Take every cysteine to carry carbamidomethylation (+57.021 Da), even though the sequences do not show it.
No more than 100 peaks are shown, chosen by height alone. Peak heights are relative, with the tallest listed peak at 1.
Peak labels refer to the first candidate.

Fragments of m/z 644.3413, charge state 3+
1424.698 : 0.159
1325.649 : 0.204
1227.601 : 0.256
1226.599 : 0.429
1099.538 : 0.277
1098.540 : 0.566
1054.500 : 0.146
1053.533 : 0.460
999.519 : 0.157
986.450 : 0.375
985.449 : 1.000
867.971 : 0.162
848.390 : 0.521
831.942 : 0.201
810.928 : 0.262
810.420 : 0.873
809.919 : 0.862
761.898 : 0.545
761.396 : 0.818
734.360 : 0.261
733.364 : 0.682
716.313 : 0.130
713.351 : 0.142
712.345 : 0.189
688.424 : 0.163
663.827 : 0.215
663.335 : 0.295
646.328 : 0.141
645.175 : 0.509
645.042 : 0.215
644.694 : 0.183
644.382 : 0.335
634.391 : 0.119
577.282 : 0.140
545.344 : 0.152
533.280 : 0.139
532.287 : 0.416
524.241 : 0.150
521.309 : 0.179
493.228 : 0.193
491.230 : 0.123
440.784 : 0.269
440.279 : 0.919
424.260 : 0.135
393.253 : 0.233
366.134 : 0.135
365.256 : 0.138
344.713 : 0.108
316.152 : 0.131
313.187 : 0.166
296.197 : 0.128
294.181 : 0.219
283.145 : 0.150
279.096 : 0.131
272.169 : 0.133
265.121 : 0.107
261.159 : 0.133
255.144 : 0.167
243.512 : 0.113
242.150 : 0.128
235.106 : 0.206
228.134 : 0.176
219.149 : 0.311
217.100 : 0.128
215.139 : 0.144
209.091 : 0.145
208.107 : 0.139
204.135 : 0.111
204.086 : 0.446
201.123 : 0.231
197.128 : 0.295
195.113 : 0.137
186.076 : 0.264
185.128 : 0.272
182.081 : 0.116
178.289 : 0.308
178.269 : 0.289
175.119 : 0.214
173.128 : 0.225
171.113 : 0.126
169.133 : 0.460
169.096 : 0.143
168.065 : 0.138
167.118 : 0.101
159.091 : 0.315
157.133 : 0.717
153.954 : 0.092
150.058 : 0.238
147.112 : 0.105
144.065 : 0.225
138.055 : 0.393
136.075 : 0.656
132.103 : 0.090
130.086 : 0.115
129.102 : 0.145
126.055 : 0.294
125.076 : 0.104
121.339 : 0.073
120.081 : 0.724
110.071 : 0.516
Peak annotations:
- H immonium, 110.071
- Y immonium, 136.075
- a2, 157.133
- b2-H2O, 167.118
- y1, 175.119
- b2, 185.128
- y2-NH3, 255.144
- y2, 272.169
- internal PPV, 294.181
- internal PVV, 296.197
- b3, 313.187
- y8^2, 493.228
- internal PPVVQ, 521.309
- y4, 532.287
- internal PPVVQL, 634.391
- y5, 646.328
- y11^2, 663.335
- y6, 733.364
- y13^2, 761.396
- y13^2 iso1, 761.898
- y14^2, 809.919
- y14^2 iso1, 810.420
- y14^2 iso2, 810.928
- y7, 848.390
- y8, 985.449
- y8 iso1, 986.450
- y9, 1098.540
- y9 iso1, 1099.538
- y10, 1226.599
- y10 iso1, 1227.601
- y11, 1325.649
Possible sequences:
#1 ALQPPVVQLHDSNPYPR	secure
Molecular formula: C87H135N25O25
Mass error: -2.1 ppm
Share of listed intensity explained: 46%
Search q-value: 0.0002
Species: Homo sapiens

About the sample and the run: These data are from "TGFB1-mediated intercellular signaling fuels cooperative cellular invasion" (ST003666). The sample comes from Homo sapiens. The sample: material: conditioned medium; strain: leader subpopulation. The proteins were cleaved with trypsin. Spectra from Thermo Orbitrap Fusion Lumos Tribrid, fragmentation method HCD.